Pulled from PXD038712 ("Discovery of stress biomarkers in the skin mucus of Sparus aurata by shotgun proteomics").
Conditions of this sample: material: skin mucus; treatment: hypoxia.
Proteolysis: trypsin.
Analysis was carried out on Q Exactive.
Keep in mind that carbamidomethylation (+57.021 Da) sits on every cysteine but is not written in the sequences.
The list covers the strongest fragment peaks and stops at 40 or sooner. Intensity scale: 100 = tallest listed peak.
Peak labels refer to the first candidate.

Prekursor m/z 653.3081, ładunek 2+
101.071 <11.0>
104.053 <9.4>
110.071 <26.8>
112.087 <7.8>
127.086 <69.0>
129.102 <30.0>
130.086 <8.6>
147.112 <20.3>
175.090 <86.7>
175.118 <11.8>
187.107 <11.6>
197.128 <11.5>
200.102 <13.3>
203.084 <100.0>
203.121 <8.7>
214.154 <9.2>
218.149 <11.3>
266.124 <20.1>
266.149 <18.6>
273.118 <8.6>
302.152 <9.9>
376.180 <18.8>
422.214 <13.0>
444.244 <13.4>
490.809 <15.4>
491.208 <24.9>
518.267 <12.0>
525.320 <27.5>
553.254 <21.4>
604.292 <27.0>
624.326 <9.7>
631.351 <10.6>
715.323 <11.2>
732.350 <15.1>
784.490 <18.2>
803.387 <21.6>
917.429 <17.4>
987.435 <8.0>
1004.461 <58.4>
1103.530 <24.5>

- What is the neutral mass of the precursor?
  Result 1304.602 Da; calc: (m/z − 1.00728) × 2.

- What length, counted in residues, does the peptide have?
  Peptide length = 12 residues.

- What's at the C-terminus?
  Lysine [K].

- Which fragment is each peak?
  y1 147.112, y3 376.180, y4 491.208, y5 604.292, y6 732.350, y7 803.387, y8 917.429, y9 1004.461, y10 1103.530, b2 203.084, b3 302.152, y1-H2O 129.102, y1-NH3 130.086, y6-NH3 715.323, y9-NH3 987.435, a2 175.090, int. VS 187.107, int. AQ 200.102, int. SNA 273.118, immonium Q 101.071, immonium M 104.053

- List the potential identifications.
  AMVSNAQLDNDK
Chance of being right: 0.99

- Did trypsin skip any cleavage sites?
  Zero missed sites.